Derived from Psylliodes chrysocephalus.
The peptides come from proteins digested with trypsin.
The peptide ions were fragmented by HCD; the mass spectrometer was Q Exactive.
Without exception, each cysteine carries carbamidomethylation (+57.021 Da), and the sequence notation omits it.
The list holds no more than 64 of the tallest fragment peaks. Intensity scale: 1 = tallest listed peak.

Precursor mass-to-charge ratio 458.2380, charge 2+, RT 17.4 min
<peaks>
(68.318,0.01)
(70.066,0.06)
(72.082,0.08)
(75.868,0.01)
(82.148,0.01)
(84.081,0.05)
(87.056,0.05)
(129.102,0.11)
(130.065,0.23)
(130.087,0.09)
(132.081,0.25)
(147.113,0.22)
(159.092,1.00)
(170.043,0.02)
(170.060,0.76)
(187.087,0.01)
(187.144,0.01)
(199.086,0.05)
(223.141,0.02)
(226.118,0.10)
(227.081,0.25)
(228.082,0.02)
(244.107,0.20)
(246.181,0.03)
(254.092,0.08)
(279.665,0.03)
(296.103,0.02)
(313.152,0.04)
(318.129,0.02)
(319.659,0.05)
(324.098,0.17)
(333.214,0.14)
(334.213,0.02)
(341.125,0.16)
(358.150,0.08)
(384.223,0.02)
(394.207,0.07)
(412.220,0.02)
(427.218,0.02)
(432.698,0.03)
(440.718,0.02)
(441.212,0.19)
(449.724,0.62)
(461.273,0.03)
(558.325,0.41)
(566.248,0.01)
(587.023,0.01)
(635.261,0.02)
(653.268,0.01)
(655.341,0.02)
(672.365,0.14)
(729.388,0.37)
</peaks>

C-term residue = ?
The residue is lysine (K).

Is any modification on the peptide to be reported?
No modification to report.

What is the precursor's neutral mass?
Take the m/z, subtract 1.00728, multiply what remains by 2, and you get 914.461 Da.

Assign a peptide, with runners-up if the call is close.
WGNPQSVK [99%]

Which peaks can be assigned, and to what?
y1 147.113 | y2 246.181 | y3 333.214 | y4 461.273 | y5 558.325 | y5++ 279.665 | y6 672.365 | y7 729.388 | b2 244.107 | b3 358.150 | y1-H2O 129.102 | y1-NH3 130.087 | y6-NH3 655.341 | b3-NH3 341.125 | b6-NH3 653.268 | p-NH3++ 449.724 | int(PQ) 226.118 | int(PQS) 313.152 | int(PQSV) 412.220 | Imm-P 70.066 | Imm-V 72.082 | Imm-K-NH3 84.081 | Imm-N 87.056 | Imm-W 159.092